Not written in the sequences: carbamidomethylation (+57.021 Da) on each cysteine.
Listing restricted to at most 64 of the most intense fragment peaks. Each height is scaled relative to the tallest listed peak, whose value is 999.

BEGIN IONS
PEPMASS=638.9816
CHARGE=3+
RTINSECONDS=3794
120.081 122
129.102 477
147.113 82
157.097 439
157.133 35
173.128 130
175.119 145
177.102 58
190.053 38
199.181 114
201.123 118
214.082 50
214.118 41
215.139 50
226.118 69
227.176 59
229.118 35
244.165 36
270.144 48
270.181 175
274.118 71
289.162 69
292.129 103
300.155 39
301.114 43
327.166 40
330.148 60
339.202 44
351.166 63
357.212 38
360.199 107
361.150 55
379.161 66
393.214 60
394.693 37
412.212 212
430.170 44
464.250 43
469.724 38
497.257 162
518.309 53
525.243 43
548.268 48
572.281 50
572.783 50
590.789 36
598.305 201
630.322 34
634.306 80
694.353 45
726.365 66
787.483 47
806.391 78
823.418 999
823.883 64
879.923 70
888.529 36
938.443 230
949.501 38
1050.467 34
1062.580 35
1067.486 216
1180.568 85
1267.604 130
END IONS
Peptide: [Carbamyl]-LLSSGFSLEDPQTHANR (prob. 99%)
Modified residues: carbamylation on the N-terminus
Monoisotopic mass: 1913.9232 Da
Mass error: -0.1 ppm
Explained intensity: 76%
From protein: Heat shock protein HSP 90-alpha (HSP90AA1, P07900)
Residues: 671-687
Protein's organism: Homo sapiens
Order not shown by the fragments: S4-F6
Assignments: 175.119 is y1+, 289.162 is y2+, 360.199 is y3+, 497.257 is y4+, 598.305 is y5+, 726.365 is y6+, 823.418 is y7+, 412.212 is y7++, 938.443 is y8+, 469.724 is y8++, 1067.486 is y9+, 1180.568 is y10+, 590.789 is y10++, 1267.604 is y11+, 634.306 is y11++, 879.923 is y16++, 157.097 is b1+, 270.181 is b2+, 357.212 is b3+, 806.391 is y7-NH3+, 1050.467 is y9-NH3+, 525.243 is y9-H2O++, 339.202 is b3-H2O+, 630.322 is b6-H2O+, 129.102 is a1+, 173.128 is internal-LS-CO, 201.123 is internal-LS, 226.118 is internal-PQ, 274.118 is internal-SGF-H2O, 292.129 is internal-SGF, 327.166 is internal-PQT, 379.161 is internal-SSGF, 120.081 is imm(F)

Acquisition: This one is from Homo sapiens. Sample details: clinical group: histologically normal; time: adult; material: CD4+ T cells; extract: basic reversed-phase peptide fractionation; method: basic reversed-phase fractionation, LTQ Orbitrap Elite; fraction: 19. The spectra were recorded with HCD fragmentation.